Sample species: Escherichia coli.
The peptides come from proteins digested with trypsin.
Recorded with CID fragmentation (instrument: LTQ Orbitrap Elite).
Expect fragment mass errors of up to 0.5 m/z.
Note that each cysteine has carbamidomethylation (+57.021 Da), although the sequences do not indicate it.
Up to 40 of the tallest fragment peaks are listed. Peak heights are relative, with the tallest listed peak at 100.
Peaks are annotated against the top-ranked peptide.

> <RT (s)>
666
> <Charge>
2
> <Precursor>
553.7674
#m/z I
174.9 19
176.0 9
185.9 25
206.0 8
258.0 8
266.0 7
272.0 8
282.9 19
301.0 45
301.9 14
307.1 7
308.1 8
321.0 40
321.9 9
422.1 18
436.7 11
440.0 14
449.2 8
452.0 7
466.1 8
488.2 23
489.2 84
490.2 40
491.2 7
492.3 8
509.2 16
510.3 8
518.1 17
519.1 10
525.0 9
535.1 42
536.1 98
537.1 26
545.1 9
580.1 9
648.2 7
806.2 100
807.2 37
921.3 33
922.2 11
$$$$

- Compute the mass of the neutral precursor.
  It is 1105.520 Da, since (m/z − 1.00728) × 2 gives that value.

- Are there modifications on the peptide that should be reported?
  No reportable modification.

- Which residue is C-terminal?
  The residue is arginine (R).

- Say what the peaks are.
  174.9 y1 +R
466.1 y3 +YQ
580.1 y4 +N
806.2 y6 +PE
921.3 y7 +D
525.0 y8²⁺ +K
185.9 b2 +GK
301.0 b3 +D
321.0 b6²⁺ +PEN
452.0 y7-H2O²⁺
282.9 b3-H2O
807.2 y6 13C
922.2 y7 13C

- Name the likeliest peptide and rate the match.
  GKDPENYQR
Confidence: 0.99

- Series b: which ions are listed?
  b2, b3 and b6.

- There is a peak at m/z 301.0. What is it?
  The ion b3 accounts for m/z 301.0: the first 3 residues (GKD), charge 1+.